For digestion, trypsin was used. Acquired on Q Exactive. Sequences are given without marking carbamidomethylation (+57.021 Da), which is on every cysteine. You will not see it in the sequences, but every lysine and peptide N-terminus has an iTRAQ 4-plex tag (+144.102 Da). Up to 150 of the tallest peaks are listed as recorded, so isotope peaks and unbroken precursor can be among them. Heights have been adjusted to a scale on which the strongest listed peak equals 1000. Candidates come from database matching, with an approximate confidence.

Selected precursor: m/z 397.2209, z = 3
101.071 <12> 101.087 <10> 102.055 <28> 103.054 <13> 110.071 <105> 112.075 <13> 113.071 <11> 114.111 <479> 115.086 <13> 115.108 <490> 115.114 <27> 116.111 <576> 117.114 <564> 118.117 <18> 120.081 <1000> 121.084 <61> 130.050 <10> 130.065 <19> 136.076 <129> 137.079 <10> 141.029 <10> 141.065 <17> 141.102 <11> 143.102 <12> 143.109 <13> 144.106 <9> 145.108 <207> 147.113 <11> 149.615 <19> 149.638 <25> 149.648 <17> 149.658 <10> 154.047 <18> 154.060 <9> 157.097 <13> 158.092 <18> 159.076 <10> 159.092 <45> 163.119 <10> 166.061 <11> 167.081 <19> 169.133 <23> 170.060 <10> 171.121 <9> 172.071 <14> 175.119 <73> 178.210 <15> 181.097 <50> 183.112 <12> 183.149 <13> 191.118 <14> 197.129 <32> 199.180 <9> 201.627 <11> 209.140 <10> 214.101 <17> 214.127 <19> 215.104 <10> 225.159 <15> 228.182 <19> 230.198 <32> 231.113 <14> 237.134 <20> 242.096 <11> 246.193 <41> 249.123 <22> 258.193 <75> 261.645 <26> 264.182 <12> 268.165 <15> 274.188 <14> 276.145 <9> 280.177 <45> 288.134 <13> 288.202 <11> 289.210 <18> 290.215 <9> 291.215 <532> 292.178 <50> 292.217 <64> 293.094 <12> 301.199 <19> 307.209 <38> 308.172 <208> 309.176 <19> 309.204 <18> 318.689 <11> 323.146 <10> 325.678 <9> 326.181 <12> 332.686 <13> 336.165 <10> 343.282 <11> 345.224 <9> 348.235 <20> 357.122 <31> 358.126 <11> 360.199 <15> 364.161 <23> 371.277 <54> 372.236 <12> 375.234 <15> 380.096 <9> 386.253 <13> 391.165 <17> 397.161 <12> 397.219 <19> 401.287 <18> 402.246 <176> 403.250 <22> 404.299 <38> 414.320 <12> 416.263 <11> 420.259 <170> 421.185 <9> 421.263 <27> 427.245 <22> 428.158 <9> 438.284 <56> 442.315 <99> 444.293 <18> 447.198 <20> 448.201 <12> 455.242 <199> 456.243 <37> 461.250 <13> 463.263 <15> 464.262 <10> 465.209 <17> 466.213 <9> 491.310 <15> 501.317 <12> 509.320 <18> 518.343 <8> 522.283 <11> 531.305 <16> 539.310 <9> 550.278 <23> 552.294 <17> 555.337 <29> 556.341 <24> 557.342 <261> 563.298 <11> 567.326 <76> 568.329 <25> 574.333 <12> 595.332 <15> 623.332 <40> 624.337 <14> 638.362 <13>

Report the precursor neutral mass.
1188.641 Da, where the mass equals 3 times (m/z − 1.00728).

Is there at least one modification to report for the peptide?
The answer is no.

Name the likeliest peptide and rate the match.
YFPAFEK
Posterior probability: 99%
Other candidates: n/a

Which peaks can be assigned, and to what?
291.215 y1 +K, 420.259 y2 +E, 567.326 y3 +F, 638.362 y4 +A, 308.172 b1 +Y, 455.242 b2 +F, 552.294 b3 +P, 623.332 b4 +A, 274.188 y1-17, 402.246 y2-18, 201.627 y2-18(2+), 280.177 a1, 427.245 a2, 397.219 prec(3+), 595.332 prec(2+), 102.055 immonium E, 120.081 immonium F, 136.076 immonium Y, 145.108 whole tag, 114.111 reporter, 115.108 reporter, 115.114 reporter, 116.111 reporter, 117.114 reporter, 118.117 reporter iso1, 121.084 immonium F iso1, 137.079 immonium Y iso1, 292.217 y1 iso1, 309.176 b1 iso1, 403.250 y2-18 iso1, 421.263 y2 iso1, 456.243 b2 iso1, 568.329 y3 iso1, 624.337 b4 iso1

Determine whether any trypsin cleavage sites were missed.
No site was missed.

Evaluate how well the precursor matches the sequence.
The deviation from the calculated m/z of 397.2214 is -1.2 ppm.

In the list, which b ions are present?
b1, b2, b3 and b4.

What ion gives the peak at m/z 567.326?
The peak at m/z 567.326 comes from y3, that is, the last 3 residues (FEK), charge 1+.